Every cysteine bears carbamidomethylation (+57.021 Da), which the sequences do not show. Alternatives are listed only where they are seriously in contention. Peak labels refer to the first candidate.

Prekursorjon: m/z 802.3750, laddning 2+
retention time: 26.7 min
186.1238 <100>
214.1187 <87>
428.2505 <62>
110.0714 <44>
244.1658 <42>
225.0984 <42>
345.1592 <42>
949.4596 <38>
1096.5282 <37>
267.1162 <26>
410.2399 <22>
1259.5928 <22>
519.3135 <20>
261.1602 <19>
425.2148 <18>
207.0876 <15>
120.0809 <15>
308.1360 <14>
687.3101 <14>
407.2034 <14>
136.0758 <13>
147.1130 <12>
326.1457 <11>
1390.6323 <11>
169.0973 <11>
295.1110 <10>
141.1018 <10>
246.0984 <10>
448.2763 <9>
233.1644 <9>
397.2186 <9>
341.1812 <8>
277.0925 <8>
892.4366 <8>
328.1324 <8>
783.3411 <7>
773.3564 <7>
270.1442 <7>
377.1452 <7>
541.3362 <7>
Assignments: 147.11 is y1 | 448.28 is y4 | 519.31 is y5 | 892.44 is y9 | 949.46 is y10 | 1096.53 is y11 | 1259.59 is y12 | 1390.63 is y13 | 214.12 is b2 | 345.16 is b3 | 687.31 is y13-NH3++ | 328.13 is b3-NH3 | 186.12 is a2 | 267.12 is MY-CO internal | 295.11 is MY internal | 120.08 is immonium F | 136.08 is immonium Y
Best candidate: NVMYFGGNSDASTIK (prob. 0.99)
Modifications: none
Mass error: +0.4 ppm
Matched intensity: 54%
Measured neutral mass: 1602.735 Da
Order not shown by the fragments: N1-V2, G7-D10, S12-I14

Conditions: The digest was prepared with trypsin. The mass spectrometer was Q Exactive.